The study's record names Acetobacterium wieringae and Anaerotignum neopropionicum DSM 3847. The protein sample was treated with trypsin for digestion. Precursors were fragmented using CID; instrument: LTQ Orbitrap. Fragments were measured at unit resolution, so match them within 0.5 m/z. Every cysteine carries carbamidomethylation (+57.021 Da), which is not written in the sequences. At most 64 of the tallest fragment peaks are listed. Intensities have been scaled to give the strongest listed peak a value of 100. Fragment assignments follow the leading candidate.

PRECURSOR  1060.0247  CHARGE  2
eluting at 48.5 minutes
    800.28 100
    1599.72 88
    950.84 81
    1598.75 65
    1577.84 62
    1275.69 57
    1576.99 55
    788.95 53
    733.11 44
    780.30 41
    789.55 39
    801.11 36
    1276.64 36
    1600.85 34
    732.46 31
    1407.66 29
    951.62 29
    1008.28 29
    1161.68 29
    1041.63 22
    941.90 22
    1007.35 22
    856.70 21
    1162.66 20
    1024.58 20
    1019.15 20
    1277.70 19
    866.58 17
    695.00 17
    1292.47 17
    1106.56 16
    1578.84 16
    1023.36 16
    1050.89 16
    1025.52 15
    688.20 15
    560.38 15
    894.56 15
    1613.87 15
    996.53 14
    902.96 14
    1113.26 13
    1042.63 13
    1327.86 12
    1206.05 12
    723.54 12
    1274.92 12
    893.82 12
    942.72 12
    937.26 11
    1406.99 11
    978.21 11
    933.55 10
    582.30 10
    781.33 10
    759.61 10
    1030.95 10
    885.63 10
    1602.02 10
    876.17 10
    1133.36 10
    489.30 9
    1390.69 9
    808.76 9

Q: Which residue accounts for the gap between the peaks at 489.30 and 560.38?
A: The residue matching the gap of 71.08 is alanine (A), residue mass 71.04.

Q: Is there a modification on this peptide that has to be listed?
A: Yes. To be listed: oxidation on M12.

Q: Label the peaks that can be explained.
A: 489.30 [y5], 560.38 [y6 +A], 688.20 [y7 +Q], 759.61 [y8 +A], 1106.56 [y11 +SM(+15.99)L], 1292.47 [y13 +DA], 1407.66 [y14 +D], 902.96 [y18(2+)], 1390.69 [y14-NH3], 582.30 [b6-NH3], 1613.87 [b16-NH3], 1050.89 [precursor-H2O(2+)]

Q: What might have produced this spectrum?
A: QSVGNLIDDASM(+15.99)LAQAGIDGK (99%)

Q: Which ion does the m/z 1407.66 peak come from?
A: mz=1407.66; ion=y14; description=the last 14 residues (DDASMLAQAGIDGK), charge 1+